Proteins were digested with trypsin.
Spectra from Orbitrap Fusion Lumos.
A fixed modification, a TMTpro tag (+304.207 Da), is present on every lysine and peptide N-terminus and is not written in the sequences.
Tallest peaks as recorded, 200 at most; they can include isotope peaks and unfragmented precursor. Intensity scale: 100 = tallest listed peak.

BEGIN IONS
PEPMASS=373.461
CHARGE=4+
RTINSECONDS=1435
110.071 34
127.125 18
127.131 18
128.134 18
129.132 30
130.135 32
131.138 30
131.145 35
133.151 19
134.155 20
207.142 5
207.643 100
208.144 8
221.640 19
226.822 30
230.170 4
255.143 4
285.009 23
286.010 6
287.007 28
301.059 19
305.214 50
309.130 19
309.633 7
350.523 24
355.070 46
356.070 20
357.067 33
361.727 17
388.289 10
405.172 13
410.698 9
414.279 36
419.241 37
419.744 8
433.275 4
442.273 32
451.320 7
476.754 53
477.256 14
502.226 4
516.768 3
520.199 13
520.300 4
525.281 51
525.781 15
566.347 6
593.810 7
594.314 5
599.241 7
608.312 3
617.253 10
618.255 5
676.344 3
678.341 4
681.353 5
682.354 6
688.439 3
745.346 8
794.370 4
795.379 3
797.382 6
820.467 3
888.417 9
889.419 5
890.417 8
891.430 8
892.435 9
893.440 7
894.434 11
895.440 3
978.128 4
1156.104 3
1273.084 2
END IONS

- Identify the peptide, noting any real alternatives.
  HPDDRDK
Assignment confidence: near certain, 99%

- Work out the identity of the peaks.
  476.75 (y5^2+), 525.28 (y6^2+), 305.21 (intact tag), 419.24 (y4^2+), 414.28 (a1), 131.15 (reporter), 110.07 (immonium H), 442.27 (b1), 130.14 (reporter), 129.13 (reporter), 131.14 (reporter), 350.52 (y6^3+), 134.16 (reporter), 133.15 (reporter), 221.64 (b1^2+), 128.13 (reporter), 127.13 (reporter), 127.13 (reporter), 361.73 (y3^2+), 525.78 (y6^2+ 13C), 477.26 (y5^2+ 13C), 419.74 (y4^2+ 13C), 451.32 (y1), 599.24 (int PDDRD), 566.35 (y2), 516.77 (y6-NH3^2+)